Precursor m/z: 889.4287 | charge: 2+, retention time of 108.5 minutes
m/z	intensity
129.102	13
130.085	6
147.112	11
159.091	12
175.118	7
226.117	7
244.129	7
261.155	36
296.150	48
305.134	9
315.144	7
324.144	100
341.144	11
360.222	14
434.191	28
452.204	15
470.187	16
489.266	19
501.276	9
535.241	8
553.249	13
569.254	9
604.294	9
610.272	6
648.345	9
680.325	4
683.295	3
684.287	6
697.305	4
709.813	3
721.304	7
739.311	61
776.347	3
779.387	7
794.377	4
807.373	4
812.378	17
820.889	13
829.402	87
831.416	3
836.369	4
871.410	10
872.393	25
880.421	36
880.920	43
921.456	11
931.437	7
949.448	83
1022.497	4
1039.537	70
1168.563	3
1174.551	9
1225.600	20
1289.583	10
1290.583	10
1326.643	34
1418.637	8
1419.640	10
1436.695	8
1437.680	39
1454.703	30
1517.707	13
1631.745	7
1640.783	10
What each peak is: y1+ +K (147.11) | y2+ +N (261.16) | y3+ +V (360.22) | y4+ +E (489.27) | y5+ +D (604.29) | y7+ +PQ (829.40) | y9+ +PL (1039.54) | y10+ +E (1168.56) | y11+ +G (1225.60) | y12+ +T (1326.64) | y13+ +Q (1454.70) | y14+ +W (1640.78) | y14++ (820.89) | b2+ +HW (324.14) | b3+ +Q (452.20) | b4+ +T (553.25) | b5+ +G (610.27) | b6+ +E (739.31) | b7+ +P (836.37) | b8+ +L (949.45) | b10+ +PQ (1174.55) | b11+ +D (1289.58) | b12+ +E (1418.64) | b12++ (709.81) | b13+ +V (1517.71) | b14+ +N (1631.75) | y1-H2O+ (129.10) | y1-NH3+ (130.09) | y2-NH3+ (244.13) | y7-NH3+ (812.38) | y9-NH3+ (1022.50) | y13-H2O+ (1436.70) | y13-NH3+ (1437.68) | b3-H2O+ (434.19) | b4-H2O+ (535.24) | b6-H2O+ (721.30) | b8-H2O+ (931.44) | b14-H2O++ (807.37) | a2+ (296.15) | a8+ (921.46) | precursor-H2O++ (880.42) | precursor-NH3++ (880.92) | internal-PQ (226.12) | internal-WQ (315.14) | internal-PQD (341.14) | internal-PQDE (470.19) | internal-PQDEV (569.25) | internal-PLPQDE (680.33) | internal-PQDEVN (683.30) | imm W (159.09) | b11+ isotope (1290.58) | b12+ isotope (1419.64)
Peptide: HWQTGEPLPQDEVNK (99%)
Modified residues: none
Chemical formula: C78H116N22O26
Monoisotopic mass: 1776.8431 Da
Mass error: -0.1 ppm

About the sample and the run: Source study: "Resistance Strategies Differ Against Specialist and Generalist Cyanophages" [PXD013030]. Recorded for this sample: organism: Synechococcus; treatment: cyanophage infection. Digestion enzyme: trypsin. Spectra from Q Exactive, fragmentation method HCD.